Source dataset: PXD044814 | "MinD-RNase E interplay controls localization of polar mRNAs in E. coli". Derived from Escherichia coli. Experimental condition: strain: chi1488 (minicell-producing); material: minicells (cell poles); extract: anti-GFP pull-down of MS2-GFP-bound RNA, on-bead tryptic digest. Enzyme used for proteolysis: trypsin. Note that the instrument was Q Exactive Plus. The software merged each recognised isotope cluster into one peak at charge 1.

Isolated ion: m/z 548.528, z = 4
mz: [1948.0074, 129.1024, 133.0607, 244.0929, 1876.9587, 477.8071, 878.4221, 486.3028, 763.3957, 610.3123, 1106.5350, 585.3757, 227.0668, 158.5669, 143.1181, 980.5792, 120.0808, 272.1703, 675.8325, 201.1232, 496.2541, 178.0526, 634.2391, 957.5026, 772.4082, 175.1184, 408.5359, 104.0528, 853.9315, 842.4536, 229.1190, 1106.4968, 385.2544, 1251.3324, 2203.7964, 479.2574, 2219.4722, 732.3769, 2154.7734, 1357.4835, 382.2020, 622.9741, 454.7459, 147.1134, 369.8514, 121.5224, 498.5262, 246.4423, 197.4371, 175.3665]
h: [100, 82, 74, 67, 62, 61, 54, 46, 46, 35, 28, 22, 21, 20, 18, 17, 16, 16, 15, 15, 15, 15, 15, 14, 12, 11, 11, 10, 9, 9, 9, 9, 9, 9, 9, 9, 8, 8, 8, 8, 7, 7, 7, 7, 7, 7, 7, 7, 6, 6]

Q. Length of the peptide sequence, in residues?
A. Number of residues: 20.

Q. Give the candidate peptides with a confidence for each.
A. DQAGIDKIMIDLDGTENKSK
How sure: 0.99

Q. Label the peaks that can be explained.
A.
- y1+, 147.1134
- y7+, 763.3957
- y7++, 382.2020
- y8+, 878.4221
- y9++, 496.2541
- y10+, 1106.5350
- y11++, 610.3123
- y12++, 675.8325
- y13++, 732.3769
- y15++, 853.9315
- y17+, 1876.9587
- y18+, 1948.0074
- b2+, 244.0929
- y1-H2O+, 129.1024
- b2-NH3+, 227.0668
- internal-ID-CO, 201.1232
- internal-ID, 229.1190
- M immonium, 104.0528

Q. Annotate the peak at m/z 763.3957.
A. m/z 763.3957 is identified as y7+, representing the last 7 residues (GTENKSK), charge 1+.

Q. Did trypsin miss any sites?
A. Cleavage was missed after K7 and K18, for a total of 2.

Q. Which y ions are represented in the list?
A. y1, y7, y8, y9, y10, y11, y12, y13, y15, y17 and y18.